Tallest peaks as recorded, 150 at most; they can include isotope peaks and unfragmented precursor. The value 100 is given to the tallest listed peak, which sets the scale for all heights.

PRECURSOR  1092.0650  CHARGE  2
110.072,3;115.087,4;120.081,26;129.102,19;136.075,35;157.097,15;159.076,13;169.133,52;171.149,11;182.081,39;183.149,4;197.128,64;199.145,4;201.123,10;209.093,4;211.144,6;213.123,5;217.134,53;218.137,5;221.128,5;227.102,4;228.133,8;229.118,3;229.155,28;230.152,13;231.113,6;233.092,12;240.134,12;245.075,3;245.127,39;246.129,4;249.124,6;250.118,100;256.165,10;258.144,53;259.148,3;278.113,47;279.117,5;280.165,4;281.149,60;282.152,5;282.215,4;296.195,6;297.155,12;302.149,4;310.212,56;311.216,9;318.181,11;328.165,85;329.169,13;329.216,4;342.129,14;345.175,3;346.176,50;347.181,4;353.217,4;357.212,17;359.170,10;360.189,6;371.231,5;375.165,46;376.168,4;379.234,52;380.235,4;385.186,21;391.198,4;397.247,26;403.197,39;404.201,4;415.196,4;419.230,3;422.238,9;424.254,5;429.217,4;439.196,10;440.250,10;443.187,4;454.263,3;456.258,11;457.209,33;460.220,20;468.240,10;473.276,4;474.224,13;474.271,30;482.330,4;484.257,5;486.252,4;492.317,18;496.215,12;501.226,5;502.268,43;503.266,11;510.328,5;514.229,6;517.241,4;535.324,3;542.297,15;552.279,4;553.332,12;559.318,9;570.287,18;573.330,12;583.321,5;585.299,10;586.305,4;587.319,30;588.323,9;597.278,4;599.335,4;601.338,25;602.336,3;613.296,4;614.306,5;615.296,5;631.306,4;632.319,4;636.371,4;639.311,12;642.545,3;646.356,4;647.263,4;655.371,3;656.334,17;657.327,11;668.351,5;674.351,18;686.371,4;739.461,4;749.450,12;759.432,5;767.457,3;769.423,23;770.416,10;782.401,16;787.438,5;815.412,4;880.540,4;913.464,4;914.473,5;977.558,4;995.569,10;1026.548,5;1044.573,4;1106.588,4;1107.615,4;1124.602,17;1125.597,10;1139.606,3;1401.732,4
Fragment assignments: 182.081 y(1) +Y, 281.149 y(2) +V, 782.401 y(7), 278.113 b(2) +NY, 375.165 b(3) +P, 587.319 b(5) +VL, 674.351 b(6) +S, 787.438 b(7) +I, 1044.573 b(10) +GSL, 1401.732 b(13) +LDE, 419.230 y(4)-H2O, 457.209 b(4)-NH3, 570.287 b(5)-NH3, 656.334 b(6)-H2O, 657.327 b(6)-NH3, 769.423 b(7)-H2O, 250.118 a(2), 646.356 a(6), 240.134 internal SIG-H2O, 256.165 internal GVV, 258.144 internal SIG, 310.212 internal PVL, 328.165 internal PFT-H2O, 342.129 internal DEP, 345.175 internal SIGS, 346.176 internal PFT, 357.212 internal TGVV, 360.189 internal YPV, 371.231 internal LSIG, 397.247 internal PVLS, 403.197 internal PFTG, 473.276 internal YPVL, 502.268 internal PFTGV, 510.328 internal PVLSI, 601.338 internal PFTGVV, 120.081 imm F, 136.075 imm Y, 259.148 internal SIG iso1, 279.117 b(2) iso1, 282.152 y(2) iso1, 311.216 internal PVL iso1, 329.169 internal PFT-H2O iso1, 347.181 internal PFT iso1, 376.168 b(3) iso1, 404.201 internal PFTG iso1, 588.323 b(5) iso1, 602.336 internal PFTGVV iso1
Top candidate: NYPVLSIGSLLDEPFTGVVY (prob. 90%)
Share of listed intensity explained: 51%
Cleavages seen: 9 of 19
Organism: Neurospora crassa
Precursor neutral mass: 2182.115 Da
Order taken from the database: N1-Y2, V4-L5, G8-L10, L11-E13, P14-V18

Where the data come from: Organism: Neurospora crassa. Sample conditions: strain: FGSC 2489; genotype: wild type; medium: Vogel's salts, pre-grown on 2% sucrose; treatment: glucomannodextrins; dose: 2 mM; time: 2 minute. The digesting enzyme was trypsin. Instrument | Q Exactive.